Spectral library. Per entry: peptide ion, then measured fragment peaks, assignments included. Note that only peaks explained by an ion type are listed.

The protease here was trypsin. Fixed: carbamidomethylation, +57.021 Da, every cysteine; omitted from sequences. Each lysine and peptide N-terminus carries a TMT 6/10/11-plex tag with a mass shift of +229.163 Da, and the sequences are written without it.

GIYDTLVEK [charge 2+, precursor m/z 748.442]
```text
	230.1698; 100 whole tag
	678.3646; 76 b4
	376.2751; 64 y1
	287.1912; 42 b1
	400.2751; 38 b2
	892.4948; 34 b6
	505.3174; 33 y2
	818.5178; 33 y5
	779.4113; 32 b5
	372.2801; 31 a2
	604.3856; 26 y3
	991.5641; 17 b7
	563.3388; 13 b3
	1096.6094; 10 y7
	864.5017; 9 a6
	933.5426; 9 y6
	1120.6140; 9 b8
	717.4684; 8 y4
	197.1283; 7 TL-H2O internal
	739.4343; 6 prec-H2O++
	259.1967; 6 a1
	136.0756; 6 immonium Y
	874.4865; 5 b6-H2O
	487.3083; 5 y2-H2O
	535.3460; 5 a3
	963.5678; 5 a7
	215.1395; 4 TL internal
```
P(correct): 99%

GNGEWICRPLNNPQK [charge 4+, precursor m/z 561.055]
```text
	376.2757; 100 y1
	230.1701; 88 whole tag
	587.2979; 31 b4
	301.1959; 27 y3++
	504.3342; 27 y2
	159.0917; 18 immonium W
	601.3892; 16 y3
	458.2565; 15 b3
	487.3090; 14 y2-NH3
	773.3825; 14 b5
	820.9136; 12 b12++
	292.6843; 11 y3-NH3++
	764.3928; 10 b11++ iso1
	763.8890; 10 b11++
```
P(correct): 99%

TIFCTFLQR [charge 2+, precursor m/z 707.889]
```text
	230.1695; 100 whole tag
	120.0807; 66 immonium F
	175.1185; 66 y1
	331.2169; 48 b1
	444.3002; 39 b2
	852.4447; 38 b5
	999.5139; 24 b6
	591.3688; 24 b3
	751.3983; 24 b4
	303.2222; 23 a1
	971.4716; 21 y7
	286.1504; 18 y2-NH3
	834.4349; 18 b5-H2O
	1084.5542; 17 y8
	416.3058; 14 a2
	158.0919; 11 y1-NH3
	824.4011; 10 y6
	723.4014; 10 a4
	133.0427; 9 immonium C(cam)
	242.1492; 9 LQ internal
	409.1521; 9 FCT internal
	112.0868; 9 immonium R-NH3
	563.3269; 8 y4
	664.3747; 7 y5
	426.2904; 6 b2-H2O
	303.1766; 6 y2
	399.2341; 6 y3-NH3
	824.4546; 6 a5
```
P(correct): 99%